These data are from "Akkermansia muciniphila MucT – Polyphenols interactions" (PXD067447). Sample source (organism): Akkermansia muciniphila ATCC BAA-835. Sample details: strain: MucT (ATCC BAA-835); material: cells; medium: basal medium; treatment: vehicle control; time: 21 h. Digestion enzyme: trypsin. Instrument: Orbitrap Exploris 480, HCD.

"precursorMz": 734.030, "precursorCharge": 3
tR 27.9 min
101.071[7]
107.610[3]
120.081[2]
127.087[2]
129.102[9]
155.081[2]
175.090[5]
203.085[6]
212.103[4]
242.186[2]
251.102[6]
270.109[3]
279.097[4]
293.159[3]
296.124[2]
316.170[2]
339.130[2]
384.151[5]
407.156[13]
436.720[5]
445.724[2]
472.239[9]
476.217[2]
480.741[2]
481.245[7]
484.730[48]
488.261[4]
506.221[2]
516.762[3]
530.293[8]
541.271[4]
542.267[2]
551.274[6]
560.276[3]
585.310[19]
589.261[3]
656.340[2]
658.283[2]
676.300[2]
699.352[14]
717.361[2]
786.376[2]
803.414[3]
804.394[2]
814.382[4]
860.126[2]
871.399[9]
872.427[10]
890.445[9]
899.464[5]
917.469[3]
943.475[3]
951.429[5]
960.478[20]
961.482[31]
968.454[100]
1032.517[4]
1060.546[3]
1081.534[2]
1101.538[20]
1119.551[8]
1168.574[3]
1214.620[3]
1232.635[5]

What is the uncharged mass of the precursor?
2199.068 Da [(m/z − 1.00728) × 3].

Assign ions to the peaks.
488.261 [y_5] | 585.310 [y_6] | 293.159 [y_6++] | 699.352 [y_7] | 814.382 [y_8] | 871.399 [y_9] | 968.454 [y_10] | 484.730 [y_10++] | 1081.534 [y_11] | 541.271 [y_11++] | 1168.574 [y_12] | 203.085 [b_2] | 316.170 [b_3] | 656.340 [b_6] | 803.414 [b_7] | 890.445 [b_8] | 445.724 [b_8++] | 961.482 [b_9] | 481.245 [b_9++] | 1032.517 [b_10] | 516.762 [b_10++] | 1119.551 [b_11] | 560.276 [b_11++] | 1232.635 [b_12] | 951.429 [y_10-NH3] | 476.217 [y_10-NH3++] | 786.376 [b_7-NH3] | 872.427 [b_8-H2O] | 436.720 [b_8-H2O++] | 943.475 [b_9-H2O] | 472.239 [b_9-H2O++] | 1101.538 [b_11-H2O] | 551.274 [b_11-H2O++] | 1214.620 [b_12-H2O] | 175.090 [a_2] | 127.087 [int. PG-CO] | 155.081 [int. PG] | 212.103 [int. NP] | 242.186 [int. LK] | 270.109 [int. PGD] | 384.151 [int. PGDN] | 589.261 [int. PDFSAA] | 120.081 [immonium F]

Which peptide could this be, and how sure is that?
AMLKPDFSAASLPGDNPGANAR
Confidence in the match: 0.99
Likely interfering peptide: DYQVPEGFPGATGK, charge 2, m/z 733.35; its peaks: 279.097 [b_2] | 407.156 [b_3] | 506.221 [b_4] | 530.293 [y_6] | 960.478 [y_10]